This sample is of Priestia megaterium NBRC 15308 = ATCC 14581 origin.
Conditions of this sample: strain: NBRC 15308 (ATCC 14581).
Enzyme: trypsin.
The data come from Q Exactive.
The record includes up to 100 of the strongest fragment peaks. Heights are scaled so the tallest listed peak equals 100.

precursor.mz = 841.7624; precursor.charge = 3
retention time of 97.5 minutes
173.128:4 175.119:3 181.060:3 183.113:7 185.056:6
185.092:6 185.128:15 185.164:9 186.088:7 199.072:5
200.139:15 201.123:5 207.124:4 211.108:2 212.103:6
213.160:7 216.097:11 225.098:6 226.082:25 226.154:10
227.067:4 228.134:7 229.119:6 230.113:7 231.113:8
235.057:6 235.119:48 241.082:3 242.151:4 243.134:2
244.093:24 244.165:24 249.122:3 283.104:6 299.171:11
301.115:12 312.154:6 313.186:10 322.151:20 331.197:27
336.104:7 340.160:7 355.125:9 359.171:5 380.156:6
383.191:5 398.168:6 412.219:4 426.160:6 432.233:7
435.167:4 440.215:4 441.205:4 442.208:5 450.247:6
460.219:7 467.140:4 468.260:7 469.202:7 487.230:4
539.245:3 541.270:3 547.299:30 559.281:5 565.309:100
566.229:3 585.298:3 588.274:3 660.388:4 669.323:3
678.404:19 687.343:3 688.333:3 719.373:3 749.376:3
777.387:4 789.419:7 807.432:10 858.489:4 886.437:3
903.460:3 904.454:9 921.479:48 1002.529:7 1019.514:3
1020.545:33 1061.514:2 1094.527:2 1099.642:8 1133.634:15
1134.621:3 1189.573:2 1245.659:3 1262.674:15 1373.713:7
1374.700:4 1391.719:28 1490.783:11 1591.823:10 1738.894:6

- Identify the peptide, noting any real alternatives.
    LANEGATGAFTVEELVNELPHSPK | confident, 99%

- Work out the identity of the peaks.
  y5 at 565.309, int. PH at 235.119, y8 at 921.479, y9 at 1020.545, y5-H2O at 547.299, y12 at 1391.719, y3 at 331.197, int. NE-H2O at 226.082, int. NE at 244.093, y2 at 244.165, int. PHS at 322.151, b2 at 185.128, y10 at 1133.634, y11 at 1262.674, int. NEG at 301.115, int. NE-CO at 216.097, b3 at 299.171, y13 at 1490.783, y7 at 807.432, y2-H2O at 226.154, y14 at 1591.823, y3-H2O at 313.186, y8-NH3 at 904.454, int. LV-CO at 185.164, int. FT-H2O at 231.113, y9-H2O at 1002.529, int. GAT at 230.113, y12-H2O at 1373.713, y7-H2O at 789.419, int. TV-H2O at 183.113, int. AN at 186.088, int. LV at 213.160, y4 at 468.260, int. GAT-H2O at 212.103, y4-H2O at 450.247, int. HS at 225.098, int. SP at 185.092, int. NEG-H2O at 283.104, int. VE at 229.119, y15 at 1738.894, int. TV at 201.123, y12-NH3 at 1374.700, y6-H2O at 660.388, int. TV-CO at 173.128, int. PH-CO at 207.124, int. FT at 249.122, b6-NH3 at 539.245, y8-H2O at 903.460, int. VE-H2O at 211.108, int. EL at 243.134

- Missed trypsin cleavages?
  No.

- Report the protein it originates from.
  6-phosphogluconate dehydrogenase (gnd, A0A0B6ATQ2), residues 39 to 62.

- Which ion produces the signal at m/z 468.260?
  What appears at m/z 468.260 is y4, namely the last 4 residues (HSPK), charge 1+.

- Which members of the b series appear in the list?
  b2 and b3.